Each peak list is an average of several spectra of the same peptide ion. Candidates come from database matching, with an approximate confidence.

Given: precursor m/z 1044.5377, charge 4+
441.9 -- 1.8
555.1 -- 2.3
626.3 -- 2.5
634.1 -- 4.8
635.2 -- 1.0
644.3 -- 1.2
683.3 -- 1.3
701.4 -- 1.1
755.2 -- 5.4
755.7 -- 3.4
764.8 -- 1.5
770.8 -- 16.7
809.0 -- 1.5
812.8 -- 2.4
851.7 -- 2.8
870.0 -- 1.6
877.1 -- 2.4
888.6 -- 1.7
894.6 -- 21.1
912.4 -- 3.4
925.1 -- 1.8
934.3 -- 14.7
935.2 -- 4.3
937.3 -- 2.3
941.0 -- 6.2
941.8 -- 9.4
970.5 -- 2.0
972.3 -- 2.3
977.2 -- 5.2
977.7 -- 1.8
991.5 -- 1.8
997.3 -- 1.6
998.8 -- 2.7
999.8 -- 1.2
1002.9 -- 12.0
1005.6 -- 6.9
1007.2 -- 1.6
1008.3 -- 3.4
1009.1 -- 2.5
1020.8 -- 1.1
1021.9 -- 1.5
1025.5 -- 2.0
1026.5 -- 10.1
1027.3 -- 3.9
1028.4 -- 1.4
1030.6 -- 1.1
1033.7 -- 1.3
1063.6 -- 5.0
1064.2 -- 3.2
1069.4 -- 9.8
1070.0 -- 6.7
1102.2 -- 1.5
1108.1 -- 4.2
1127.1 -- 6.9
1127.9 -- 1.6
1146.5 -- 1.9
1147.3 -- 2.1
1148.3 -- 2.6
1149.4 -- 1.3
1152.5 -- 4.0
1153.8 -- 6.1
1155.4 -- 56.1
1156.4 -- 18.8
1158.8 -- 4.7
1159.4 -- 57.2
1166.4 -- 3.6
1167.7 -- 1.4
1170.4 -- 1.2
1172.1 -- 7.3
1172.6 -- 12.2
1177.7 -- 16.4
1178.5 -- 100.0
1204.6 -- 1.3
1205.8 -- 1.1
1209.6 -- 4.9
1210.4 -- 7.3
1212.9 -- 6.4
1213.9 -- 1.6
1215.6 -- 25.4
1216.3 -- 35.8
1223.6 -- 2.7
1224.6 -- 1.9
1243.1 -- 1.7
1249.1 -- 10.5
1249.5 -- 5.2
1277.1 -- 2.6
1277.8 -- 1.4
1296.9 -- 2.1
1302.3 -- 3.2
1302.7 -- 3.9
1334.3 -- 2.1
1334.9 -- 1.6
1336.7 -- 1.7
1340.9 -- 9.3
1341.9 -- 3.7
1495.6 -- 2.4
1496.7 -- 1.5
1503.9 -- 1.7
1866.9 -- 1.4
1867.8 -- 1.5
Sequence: ASLC(cam)VLGPGDEAPLDKKDPSEDKEDIEGNLLRPTGVALR (near certain)
Mods: carbamidomethylation on C4
Formula: C178H296N50O63S
Residues whose order the peaks leave open: A1-C4, V5-G7, P8-D10, E11-A12, P13-D15, P19-D22, K23-G28, N29-R39
Interpreted peaks:
ion	m/z
y11	1209.6
y17^2	941.0
y21^2	1155.4
y21^3	770.8
y22^2	1212.9
y24^2	1340.9
y24^3	894.6
y27^3	1002.9
y29^3	1069.4
y32^3	1159.4
y35^3	1249.1
b15	1495.6
b18^2	934.3
b22^2	1148.3
b6-18	626.3
b12-18	1152.5
y28^3 or b20^2	1026.5
y34^3 or b34-17^3	1215.6
b15 13C	1496.7

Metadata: Organism of origin: Rattus norvegicus. The spectra were recorded with CID fragmentation. Fragment tolerance: 0.5 m/z.